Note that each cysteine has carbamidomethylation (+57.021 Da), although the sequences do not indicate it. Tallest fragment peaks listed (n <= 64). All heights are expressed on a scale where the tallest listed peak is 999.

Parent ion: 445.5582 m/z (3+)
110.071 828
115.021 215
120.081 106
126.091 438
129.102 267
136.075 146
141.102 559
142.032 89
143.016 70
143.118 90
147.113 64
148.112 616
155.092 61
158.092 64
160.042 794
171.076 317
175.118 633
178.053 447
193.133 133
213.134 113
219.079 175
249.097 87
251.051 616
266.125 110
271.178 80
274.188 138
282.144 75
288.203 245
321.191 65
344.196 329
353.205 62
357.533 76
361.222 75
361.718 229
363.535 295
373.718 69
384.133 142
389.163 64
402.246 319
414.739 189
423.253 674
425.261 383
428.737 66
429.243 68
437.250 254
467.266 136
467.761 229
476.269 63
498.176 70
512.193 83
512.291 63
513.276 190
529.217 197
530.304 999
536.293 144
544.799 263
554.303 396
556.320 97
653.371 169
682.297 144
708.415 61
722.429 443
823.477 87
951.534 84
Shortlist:
- DMHQK[+42.0106]VEHIR (45%)
- DMHQK[+42.0106]VEHLR (45%)
Precursor neutral mass: 1333.653 Da
Annotated peaks (best match): 110.071 immonium H, 126.091 immonium K(ac)-NH3, 143.118 immonium K(ac), 158.092 y1-NH3+, 175.118 y1+, 213.134 y3++, 219.079 a2+, 271.178 y2-NH3+, 288.203 y2+, 363.535 y8+++, 384.133 b3+, 425.261 y3+, 467.266 y7-H2O++, 467.761 y7-NH3++, 476.269 y7++, 512.193 b4+, 536.293 y4-H2O+, 544.799 y8++, 554.303 y4+, 653.371 y5+, 682.297 b5+, 823.477 y6+, 951.534 y7+

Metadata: Recorded for this sample: organism: Brassica napus; material: rapeseed protein isolate; extract: alkaline extraction, acid precipitation, soluble at pH 7.2, ultrafiltration 3 kDa. Digestion of the proteins employed trypsin. The instrument was Orbitrap Exploris 480, and the fragmentation method was HCD.